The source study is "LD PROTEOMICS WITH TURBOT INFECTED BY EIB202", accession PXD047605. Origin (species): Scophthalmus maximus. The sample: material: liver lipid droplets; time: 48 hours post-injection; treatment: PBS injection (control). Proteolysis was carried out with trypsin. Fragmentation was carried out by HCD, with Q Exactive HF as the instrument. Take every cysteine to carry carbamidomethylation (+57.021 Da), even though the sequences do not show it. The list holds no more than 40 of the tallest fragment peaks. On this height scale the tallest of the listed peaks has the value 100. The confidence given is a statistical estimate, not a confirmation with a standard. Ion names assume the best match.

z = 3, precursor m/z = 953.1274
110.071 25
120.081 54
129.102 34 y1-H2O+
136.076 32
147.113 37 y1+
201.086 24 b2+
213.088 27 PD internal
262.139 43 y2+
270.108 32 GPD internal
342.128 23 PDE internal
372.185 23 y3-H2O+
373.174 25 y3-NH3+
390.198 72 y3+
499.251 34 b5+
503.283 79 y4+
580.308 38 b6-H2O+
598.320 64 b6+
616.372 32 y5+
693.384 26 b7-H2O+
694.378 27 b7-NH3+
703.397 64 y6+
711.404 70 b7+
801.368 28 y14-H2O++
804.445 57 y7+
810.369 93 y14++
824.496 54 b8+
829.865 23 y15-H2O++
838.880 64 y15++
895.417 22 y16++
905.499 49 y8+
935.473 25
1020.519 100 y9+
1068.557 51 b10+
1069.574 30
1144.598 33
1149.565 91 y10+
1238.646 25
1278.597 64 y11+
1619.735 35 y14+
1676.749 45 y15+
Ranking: {"EALGQVLIEDLGPDEEEDTTSLLQDK": "probable"}
PTMs: none
Molecular formula: C121H197N29O50
Matched intensity: 87%
Bond coverage: 19 of 25
Source protein: tRNA (adenine(37)-N6)-methyltransferase (F2P81_010169, A0A6A4SX47)
Protein positions: 231-256
Taxon: Scophthalmus maximus
Order not fixed by the main ion series: E1-A2, L3-Q5, E9-D10, P13-E15